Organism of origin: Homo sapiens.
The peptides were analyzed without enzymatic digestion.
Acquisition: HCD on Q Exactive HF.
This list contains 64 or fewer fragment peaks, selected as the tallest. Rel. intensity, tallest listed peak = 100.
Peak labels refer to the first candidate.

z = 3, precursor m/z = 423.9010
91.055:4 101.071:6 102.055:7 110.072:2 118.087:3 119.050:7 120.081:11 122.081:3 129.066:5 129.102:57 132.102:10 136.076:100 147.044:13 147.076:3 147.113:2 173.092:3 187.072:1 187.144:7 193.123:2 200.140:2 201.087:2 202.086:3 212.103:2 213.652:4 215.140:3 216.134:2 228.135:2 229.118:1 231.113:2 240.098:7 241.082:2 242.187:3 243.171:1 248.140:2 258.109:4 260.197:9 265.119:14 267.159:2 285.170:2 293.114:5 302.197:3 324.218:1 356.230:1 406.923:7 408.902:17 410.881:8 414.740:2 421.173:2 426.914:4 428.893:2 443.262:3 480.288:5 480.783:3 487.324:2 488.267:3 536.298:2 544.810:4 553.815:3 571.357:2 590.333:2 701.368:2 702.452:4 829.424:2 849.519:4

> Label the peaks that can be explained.
y1 +L (132.102) | y2 +K (260.197) | y3²⁺ +I (187.144) | y4 +N (487.324) | y6 +SK (702.452) | y7 +F (849.519) | y9²⁺ +EQ (553.815) | b2 +YE (293.114) | b3 +Q (421.173) | y2-H2O (242.187) | y2-NH3 (243.171) | y8-H2O²⁺ (480.288) | y8-NH3²⁺ (480.783) | y9-H2O²⁺ (544.810) | a2 (265.119) | internal-NI-CO (200.140) | internal-SK (216.134) | internal-NI (228.135) | internal-EQ-H2O (240.098) | internal-EQ (258.109) | internal-KNI (356.230) | internal-SKNI (443.262) | immonium Q (101.071) | immonium E (102.055) | immonium F (120.081) | immonium Y (136.076)

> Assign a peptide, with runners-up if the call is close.
YEQFSKNIKL
Assignment confidence: confident, 99%
Competing matches: -

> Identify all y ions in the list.
y1, y2, y3, y4, y6, y7 and y9.